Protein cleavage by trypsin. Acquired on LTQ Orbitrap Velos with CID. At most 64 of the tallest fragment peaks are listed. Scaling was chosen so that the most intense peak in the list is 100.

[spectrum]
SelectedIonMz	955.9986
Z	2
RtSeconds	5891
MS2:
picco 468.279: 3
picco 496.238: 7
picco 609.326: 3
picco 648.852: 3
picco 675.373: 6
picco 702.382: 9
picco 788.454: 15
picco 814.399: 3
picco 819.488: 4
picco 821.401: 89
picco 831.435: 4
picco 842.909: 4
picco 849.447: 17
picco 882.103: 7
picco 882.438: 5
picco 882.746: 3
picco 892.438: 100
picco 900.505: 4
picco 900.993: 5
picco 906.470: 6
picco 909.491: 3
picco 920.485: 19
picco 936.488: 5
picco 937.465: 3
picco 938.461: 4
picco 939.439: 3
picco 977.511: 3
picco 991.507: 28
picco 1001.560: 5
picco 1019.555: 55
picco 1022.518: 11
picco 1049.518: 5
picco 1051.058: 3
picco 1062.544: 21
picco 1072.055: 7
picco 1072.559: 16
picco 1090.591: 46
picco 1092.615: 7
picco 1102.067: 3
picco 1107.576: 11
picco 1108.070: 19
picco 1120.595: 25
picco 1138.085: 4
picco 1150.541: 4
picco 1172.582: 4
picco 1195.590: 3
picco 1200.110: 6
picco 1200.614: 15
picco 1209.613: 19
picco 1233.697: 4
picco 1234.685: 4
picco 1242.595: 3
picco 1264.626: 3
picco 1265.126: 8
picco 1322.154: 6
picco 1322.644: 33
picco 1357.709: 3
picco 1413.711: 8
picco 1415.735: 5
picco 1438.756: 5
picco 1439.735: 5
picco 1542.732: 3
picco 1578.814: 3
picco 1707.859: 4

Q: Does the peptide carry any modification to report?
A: The answer is no.

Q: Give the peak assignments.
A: 496.238 (y4); 609.326 (y5); 702.382 (b7); 821.401 (y7); 831.435 (b8-H2O); 842.909 (y16^2); 849.447 (b8); 892.438 (y8); 920.485 (b9); 991.507 (y9); 1019.555 (b10); 1062.544 (y10); 1090.591 (b11); 1209.613 (y11); 1413.711 (y13); 1542.732 (y14); 1578.814 (b15); 1707.859 (b16)

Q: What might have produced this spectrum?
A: LLAAEGFFAVAPDLYEGK, probability 0.99